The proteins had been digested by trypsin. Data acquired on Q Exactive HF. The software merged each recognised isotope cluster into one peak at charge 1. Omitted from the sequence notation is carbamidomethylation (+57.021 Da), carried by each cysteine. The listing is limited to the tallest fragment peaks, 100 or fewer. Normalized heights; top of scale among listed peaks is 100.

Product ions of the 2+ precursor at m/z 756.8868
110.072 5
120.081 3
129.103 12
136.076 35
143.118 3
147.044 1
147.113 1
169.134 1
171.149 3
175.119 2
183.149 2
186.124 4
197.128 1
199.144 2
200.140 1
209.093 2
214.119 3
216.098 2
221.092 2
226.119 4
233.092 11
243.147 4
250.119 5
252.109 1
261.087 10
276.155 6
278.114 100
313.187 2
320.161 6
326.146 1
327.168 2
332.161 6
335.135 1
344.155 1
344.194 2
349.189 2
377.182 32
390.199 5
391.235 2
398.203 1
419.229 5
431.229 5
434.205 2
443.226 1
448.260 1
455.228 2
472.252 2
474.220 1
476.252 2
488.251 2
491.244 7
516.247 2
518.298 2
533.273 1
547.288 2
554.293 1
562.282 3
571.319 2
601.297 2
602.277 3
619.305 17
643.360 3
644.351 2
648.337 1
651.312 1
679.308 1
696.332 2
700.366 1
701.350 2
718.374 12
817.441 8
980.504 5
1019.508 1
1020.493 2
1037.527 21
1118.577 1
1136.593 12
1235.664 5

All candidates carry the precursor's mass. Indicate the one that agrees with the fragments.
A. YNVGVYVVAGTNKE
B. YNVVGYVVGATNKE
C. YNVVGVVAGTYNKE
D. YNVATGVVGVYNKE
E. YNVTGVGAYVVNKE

B fits best. Matched b and y ion counts: 14 for A, 16 for B, 10 for C, 7 for D and 6 for E.

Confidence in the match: 99%
Fragment assignments:
276.155	y2
390.199	y3
491.244	y4
562.282	y5
619.305	y6
718.374	y7
817.441	y8
980.504	y9
1037.527	y10
1136.593	y11
1235.664	y12
278.114	b2
377.182	b3
476.252	b4
533.273	b5
696.332	b6
474.220	y4-NH3
601.297	y6-H2O
602.277	y6-NH3
700.366	y7-H2O
701.350	y7-NH3
1019.508	y10-H2O
1020.493	y10-NH3
1118.577	y11-H2O
261.087	b2-NH3
516.247	b5-NH3
679.308	b6-NH3
250.119	a2
349.189	a3
171.149	internal VV-CO
186.124	internal NV-CO
199.144	internal VV
214.119	internal NV
216.098	internal TN
221.092	internal GY
243.147	internal NK
313.187	internal NVV
320.161	internal VGY
344.155	internal GATN
344.194	internal TNK
419.229	internal VVGY
136.076	Imm-Y